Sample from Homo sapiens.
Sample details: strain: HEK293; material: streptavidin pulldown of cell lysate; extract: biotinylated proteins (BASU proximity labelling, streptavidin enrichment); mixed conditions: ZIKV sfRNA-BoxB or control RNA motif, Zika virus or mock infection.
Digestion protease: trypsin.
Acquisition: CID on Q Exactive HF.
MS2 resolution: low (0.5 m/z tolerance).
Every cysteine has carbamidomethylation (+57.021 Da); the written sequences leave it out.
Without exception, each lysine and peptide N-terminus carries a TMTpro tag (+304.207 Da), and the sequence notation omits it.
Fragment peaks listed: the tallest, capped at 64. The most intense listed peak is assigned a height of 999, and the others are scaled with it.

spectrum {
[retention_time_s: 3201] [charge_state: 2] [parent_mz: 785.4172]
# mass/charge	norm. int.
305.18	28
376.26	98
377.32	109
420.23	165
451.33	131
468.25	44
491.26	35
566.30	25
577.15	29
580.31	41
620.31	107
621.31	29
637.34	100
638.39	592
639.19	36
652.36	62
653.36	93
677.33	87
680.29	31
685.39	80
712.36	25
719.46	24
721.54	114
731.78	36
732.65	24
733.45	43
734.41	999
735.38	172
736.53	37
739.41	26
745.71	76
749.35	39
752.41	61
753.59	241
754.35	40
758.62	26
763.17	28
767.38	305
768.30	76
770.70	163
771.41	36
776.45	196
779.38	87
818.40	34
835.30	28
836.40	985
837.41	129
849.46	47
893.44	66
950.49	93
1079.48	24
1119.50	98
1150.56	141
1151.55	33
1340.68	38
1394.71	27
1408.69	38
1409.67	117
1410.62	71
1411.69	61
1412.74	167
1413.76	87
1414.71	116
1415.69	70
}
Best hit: DAETDGPEK
Confidence: confident, 99%
Molecular formula: C54[13C]14H110N12[15N]4O25
Calculated mass: 1568.8179 Da
Error: +1.2 ppm
Cleavages seen: 8 of 8
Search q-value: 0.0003
Precursor neutral mass: 1568.820 Da
Peak identities: 420.23 -> b1 | 451.33 -> y1 | 491.26 -> b2 | 580.31 -> y2 | 620.31 -> b3 | 621.31 -> b3 M+1 | 677.33 -> y3 | 734.41 -> y4 | 735.38 -> y4 M+1 | 776.45 -> parent-H2O++ | 818.40 -> b5-H2O | 836.40 -> b5 | 837.41 -> b5 M+1 | 849.46 -> y5 | 893.44 -> b6 | 950.49 -> y6 | 1079.48 -> y7 | 1119.50 -> b8 | 1150.56 -> y8 | 1151.55 -> y8 M+1